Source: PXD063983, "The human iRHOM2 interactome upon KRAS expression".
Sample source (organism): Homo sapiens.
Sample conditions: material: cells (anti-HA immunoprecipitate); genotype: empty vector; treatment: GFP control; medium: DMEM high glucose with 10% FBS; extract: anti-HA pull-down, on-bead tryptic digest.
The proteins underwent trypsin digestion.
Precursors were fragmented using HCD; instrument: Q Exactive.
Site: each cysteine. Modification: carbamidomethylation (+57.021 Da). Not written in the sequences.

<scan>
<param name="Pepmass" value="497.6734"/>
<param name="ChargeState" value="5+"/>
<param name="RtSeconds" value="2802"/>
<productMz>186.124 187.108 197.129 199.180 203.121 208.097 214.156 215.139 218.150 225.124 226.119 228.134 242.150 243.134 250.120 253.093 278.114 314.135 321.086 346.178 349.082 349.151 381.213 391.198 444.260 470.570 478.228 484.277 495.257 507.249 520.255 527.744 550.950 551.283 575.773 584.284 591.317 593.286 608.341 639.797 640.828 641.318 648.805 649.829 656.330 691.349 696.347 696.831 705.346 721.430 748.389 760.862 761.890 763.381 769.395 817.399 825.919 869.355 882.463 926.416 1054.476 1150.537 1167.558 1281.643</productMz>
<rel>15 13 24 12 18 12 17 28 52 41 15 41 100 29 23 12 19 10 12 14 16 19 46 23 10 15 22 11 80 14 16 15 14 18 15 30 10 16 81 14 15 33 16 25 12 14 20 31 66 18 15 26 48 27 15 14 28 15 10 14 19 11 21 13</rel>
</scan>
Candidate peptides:
1. LQIELGKCKAEHDQLLLNYAK, fairly confident, 90%
Modifications: only the fixed ones
Molecular formula: C110H182N30O33S
Backbone bonds with an ion: 9 of 20
From protein: Lamin-B1 (LMNB1, P20700)
Organism: Homo sapiens
Observed mass: 2483.331 Da
Matched peaks:
ion	m/z
b(2)	242.150
y(5)	608.341
y(4)	495.257
y(2)	218.150
b(13)^2	761.890
y(3)	381.213
b(2)-NH3	225.124
b(14)^2	825.919
LNY internal	391.198
y(4)-NH3	478.228
NYA internal	349.151
y(6)	721.430
b(14)^3 M+1	551.283
a(2)	214.156
b(14)-NH3^2	817.399
b(14)^3	550.950
b(4)	484.277
b(15)^2	882.463
y(5)-NH3	591.317